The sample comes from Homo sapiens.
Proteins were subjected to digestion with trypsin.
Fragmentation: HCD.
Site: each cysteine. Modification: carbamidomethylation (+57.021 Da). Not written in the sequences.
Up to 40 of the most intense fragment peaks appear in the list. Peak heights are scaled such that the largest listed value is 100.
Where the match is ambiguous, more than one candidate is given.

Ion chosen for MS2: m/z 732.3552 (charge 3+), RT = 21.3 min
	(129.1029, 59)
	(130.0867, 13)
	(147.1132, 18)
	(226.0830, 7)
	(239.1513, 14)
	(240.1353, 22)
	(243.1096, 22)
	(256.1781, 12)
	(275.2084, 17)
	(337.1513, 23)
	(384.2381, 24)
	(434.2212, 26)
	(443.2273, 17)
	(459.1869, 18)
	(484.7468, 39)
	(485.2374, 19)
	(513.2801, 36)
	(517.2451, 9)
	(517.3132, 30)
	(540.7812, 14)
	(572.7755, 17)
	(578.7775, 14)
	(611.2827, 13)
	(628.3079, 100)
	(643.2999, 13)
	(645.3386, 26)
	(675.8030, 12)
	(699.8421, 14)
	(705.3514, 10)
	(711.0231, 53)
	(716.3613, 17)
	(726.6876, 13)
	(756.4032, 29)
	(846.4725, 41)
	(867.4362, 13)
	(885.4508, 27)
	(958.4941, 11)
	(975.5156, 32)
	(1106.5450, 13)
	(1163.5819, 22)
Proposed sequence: RVQEDKEM(ox)GMEISENQKK
Match probability: 0.95
Chemical formula: C88H151N27O34S2; Calculated mass: 2194.0358 Da; Protein: Spermatogenesis-associated protein 13 (SPATA13, Q96N96); Location: 562-579; Precursor neutral mass: 2194.044 Da; Residues the ladder does not order: R1-V2, G9-M10, I12-E14, N15-Q16
Peak identities:
	(129.1029, 59) (y1-H2O)
	(130.0867, 13) (y1-NH3)
	(147.1132, 18) (y1)
	(226.0830, 7) (unknown)
	(239.1513, 14) (b2-NH3)
	(240.1353, 22) (unknown)
	(243.1096, 22) (int(NQ))
	(256.1781, 12) (b2)
	(275.2084, 17) (y2)
	(337.1513, 23) (unknown)
	(384.2381, 24) (b3)
	(434.2212, 26) (b7-H2O(2+))
	(443.2273, 17) (b7(2+))
	(459.1869, 18) (int(SENQ))
	(484.7468, 39) (unknown)
	(485.2374, 19) (unknown)
	(513.2801, 36) (b4)
	(517.2451, 9) (unknown)
	(517.3132, 30) (y4)
	(540.7812, 14) (unknown)
	(572.7755, 17) (unknown)
	(578.7775, 14) (unknown)
	(611.2827, 13) (b5-NH3)
	(628.3079, 100) (b5)
	(643.2999, 13) (unknown)
	(645.3386, 26) (unknown)
	(675.8030, 12) (unknown)
	(699.8421, 14) (unknown)
	(705.3514, 10) (unknown)
	(711.0231, 53) (precursor-CH4SO(3+))
	(716.3613, 17) (y6-NH3)
	(726.6876, 13) (precursor-NH3(3+))
	(756.4032, 29) (b6)
	(846.4725, 41) (y7)
	(867.4362, 13) (b7-H2O)
	(885.4508, 27) (b7)
	(958.4941, 11) (y8-NH3)
	(975.5156, 32) (y8)
	(1106.5450, 13) (unknown)
	(1163.5819, 22) (y10)